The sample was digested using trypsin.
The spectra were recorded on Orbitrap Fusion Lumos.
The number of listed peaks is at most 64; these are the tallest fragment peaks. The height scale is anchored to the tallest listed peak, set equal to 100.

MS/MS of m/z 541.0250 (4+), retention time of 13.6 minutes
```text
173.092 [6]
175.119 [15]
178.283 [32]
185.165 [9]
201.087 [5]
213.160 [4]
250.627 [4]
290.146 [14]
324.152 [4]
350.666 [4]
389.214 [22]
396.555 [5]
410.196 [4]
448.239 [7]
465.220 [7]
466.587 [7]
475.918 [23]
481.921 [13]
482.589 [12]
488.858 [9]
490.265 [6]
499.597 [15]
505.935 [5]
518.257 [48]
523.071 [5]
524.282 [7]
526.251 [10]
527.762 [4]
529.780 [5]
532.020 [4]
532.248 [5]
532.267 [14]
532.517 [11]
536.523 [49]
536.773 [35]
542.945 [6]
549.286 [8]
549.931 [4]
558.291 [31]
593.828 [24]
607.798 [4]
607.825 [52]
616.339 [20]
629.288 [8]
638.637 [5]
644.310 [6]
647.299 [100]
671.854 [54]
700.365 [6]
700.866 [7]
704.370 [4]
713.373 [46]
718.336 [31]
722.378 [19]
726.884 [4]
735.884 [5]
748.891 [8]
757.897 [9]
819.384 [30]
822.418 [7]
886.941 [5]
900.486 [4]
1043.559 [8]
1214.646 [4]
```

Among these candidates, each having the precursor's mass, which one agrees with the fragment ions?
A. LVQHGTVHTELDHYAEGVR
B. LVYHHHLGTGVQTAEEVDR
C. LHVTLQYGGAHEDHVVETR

B, namely LVYHHHLGTGVQTAEEVDR.

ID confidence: 99%
Labelled peaks: internal TA at 173.092, y1 at 175.119, a2 at 185.165, internal AE at 201.087, b2 at 213.160, y4-H2O(2+) at 250.627, y2 at 290.146, y5(2+) at 324.152, y6-H2O(2+) at 350.666, y3 at 389.214, y7(2+) at 410.196, b12(3+) at 448.239, y8-H2O(2+) at 465.220, b13(3+) at 481.921, y4 at 518.257, b9(2+) at 529.780, precursor-H2O(4+) at 536.523, precursor-NH3(4+) at 536.773, b10-H2O(2+) at 549.286, b10(2+) at 558.291, b11(2+) at 607.825, y5-H2O at 629.288, y5 at 647.299, b12(2+) at 671.854, b13-H2O(2+) at 713.373, y6 at 718.336, b13(2+) at 722.378, b14-H2O(2+) at 748.891, b14(2+) at 757.897, y7 at 819.384, b15(2+) at 822.418, b16(2+) at 886.941, b7 at 900.486, b11 at 1214.646